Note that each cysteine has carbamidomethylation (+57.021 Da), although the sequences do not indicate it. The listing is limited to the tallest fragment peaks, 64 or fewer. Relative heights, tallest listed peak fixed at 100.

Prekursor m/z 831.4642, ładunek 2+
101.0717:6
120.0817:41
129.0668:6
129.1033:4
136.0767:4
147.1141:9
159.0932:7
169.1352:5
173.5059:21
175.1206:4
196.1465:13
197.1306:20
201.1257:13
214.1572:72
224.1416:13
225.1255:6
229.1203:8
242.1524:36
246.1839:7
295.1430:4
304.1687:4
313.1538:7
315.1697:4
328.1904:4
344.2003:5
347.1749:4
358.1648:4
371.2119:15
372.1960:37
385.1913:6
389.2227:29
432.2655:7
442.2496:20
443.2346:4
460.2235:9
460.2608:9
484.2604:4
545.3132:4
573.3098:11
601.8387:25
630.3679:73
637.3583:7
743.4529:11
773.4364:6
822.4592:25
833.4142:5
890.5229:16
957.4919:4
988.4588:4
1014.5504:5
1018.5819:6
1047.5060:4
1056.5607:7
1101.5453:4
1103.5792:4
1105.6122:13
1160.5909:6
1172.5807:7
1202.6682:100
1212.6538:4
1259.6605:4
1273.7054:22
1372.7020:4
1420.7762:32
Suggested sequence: QIFAPSQFLPTWVK
Match confidence: weak, 50%
Other contenders: QLFAPSQFLPTWVK (weak, 50%)
These differ only by I and L, which have the same mass.
Precursor neutral mass: 1660.914 Da
Ion assignments (top candidate):
y1	147.11
y2	246.18
y3	432.27
y5	630.37
y6	743.45
y7	890.52
y8	1018.58
y9	1105.61
y10	1202.67
y10(2+)	601.84
y11	1273.71
y11(2+)	637.36
y12	1420.78
b2	242.15
b3	389.22
b4	460.26
y1-H2O	129.10
b2-H2O	224.14
b2-NH3	225.13
b3-H2O	371.21
b3-NH3	372.20
b4-H2O	442.25
b4-NH3	443.23
b9-H2O	1014.55
b11-H2O	1212.65
a1	101.07
a2	214.16
parent-H2O(2+)	822.46
internal-PSQ-H2O	295.14
internal-PSQ	313.15
internal-PTW	385.19
internal-PSQF	460.22
internal-PTWV	484.26
internal-PSQFL	573.31
imm. F	120.08
imm. W	159.09

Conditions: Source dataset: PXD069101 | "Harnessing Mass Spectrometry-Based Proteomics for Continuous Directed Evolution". Species sampled: Saccharomyces cerevisiae. Sample conditions: method: nano C18 LC, Orbitrap Fusion DDA, label-free. Proteins were cut into peptides with trypsin. Peptide fragmentation: HCD.